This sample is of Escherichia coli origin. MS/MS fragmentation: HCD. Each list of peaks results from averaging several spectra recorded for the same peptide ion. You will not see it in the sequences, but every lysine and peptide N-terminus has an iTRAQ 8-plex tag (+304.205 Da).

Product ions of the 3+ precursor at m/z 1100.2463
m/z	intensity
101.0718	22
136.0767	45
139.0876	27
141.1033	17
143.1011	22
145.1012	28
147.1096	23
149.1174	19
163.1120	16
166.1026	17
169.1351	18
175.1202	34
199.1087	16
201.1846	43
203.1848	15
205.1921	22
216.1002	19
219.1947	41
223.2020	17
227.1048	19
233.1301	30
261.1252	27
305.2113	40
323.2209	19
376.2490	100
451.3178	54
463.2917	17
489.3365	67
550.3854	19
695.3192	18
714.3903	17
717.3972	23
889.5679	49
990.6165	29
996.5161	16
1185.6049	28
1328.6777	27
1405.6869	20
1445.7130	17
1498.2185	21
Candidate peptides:
#1 WPEPGWGAPYYTN[+0.9840]AVSQVTPELVK	0.90
PTMs: deamidation on N13
Molecular formula: C141[13C]14H228N34[15N]2O43
Theoretical neutral mass: 3297.7171 Da
Explained intensity: 31%
Protein's organism: Escherichia coli
Order not fixed by the main ion series: W1-E3, P4-A8, P9-Y10, Y11-V18, P20-L22
Annotated peaks:
101.0718	22	imm Q
136.0767	45	imm Y
139.0876	27	none
141.1033	17	none
143.1011	22	none
145.1012	28	none
147.1096	23	none
149.1174	19	none
163.1120	16	none
166.1026	17	none
169.1351	18	none
175.1202	34	none
199.1087	16	none
201.1846	43	none
203.1848	15	none
205.1921	22	none
216.1002	19	none
219.1947	41	none
223.2020	17	none
227.1048	19	none
233.1301	30	none
261.1252	27	none
305.2113	40	whole tag
323.2209	19	none
376.2490	100	none
451.3178	54	y1
463.2917	17	a1
489.3365	67	none
550.3854	19	y2
695.3192	18	none
714.3903	17	none
717.3972	23	b3
889.5679	49	y5
990.6165	29	y6
996.5161	16	none
1185.6049	28	b8
1328.6777	27	none
1405.6869	20	none
1445.7130	17	b10
1498.2185	21	none